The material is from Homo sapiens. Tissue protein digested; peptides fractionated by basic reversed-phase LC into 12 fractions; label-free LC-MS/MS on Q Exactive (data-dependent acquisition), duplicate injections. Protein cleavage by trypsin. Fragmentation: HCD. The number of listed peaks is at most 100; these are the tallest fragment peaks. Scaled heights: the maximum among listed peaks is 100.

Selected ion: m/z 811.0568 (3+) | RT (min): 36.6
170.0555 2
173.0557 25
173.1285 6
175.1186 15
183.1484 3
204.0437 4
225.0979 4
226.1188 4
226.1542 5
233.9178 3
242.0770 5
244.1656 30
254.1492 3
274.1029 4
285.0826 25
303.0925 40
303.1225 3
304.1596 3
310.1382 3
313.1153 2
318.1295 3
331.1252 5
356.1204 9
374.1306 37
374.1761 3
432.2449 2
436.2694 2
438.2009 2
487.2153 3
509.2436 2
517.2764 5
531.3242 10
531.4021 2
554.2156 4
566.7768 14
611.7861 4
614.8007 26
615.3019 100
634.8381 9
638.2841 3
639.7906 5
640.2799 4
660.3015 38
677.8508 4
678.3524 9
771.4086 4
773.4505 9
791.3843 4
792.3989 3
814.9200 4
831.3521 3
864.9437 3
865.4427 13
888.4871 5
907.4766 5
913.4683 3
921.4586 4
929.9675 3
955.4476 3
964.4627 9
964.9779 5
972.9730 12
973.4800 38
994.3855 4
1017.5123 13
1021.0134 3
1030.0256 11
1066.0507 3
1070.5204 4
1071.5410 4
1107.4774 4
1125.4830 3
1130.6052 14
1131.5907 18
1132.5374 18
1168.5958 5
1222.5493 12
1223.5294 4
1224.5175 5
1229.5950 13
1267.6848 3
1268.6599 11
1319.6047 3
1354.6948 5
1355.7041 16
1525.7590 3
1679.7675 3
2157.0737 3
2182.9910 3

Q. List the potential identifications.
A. [Carbamyl]-GSDALSETSSVSHIEDLEKVER (99%)

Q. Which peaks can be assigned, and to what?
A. 303.0925 is b(3); 374.1306 is b(4); 285.0826 is b(3)-18; 175.1186 is y(1); 1130.6052 is y(9); 1017.5123 is y(8); 972.9730 is y(17)^2; 531.3242 is y(4); 773.4505 is y(6); 964.4627 is y(17)-17^2; 356.1204 is b(4)-18; 888.4871 is y(7); 1354.6948 is y(11); 274.1029 is int. SDA; 677.8508 is y(11)^2; 1021.0134 is y(18)-17^2; 487.2153 is b(5); 864.9437 is y(15)^2; 304.1596 is y(2); 318.1295 is int. SET; 170.0555 is b(2)-18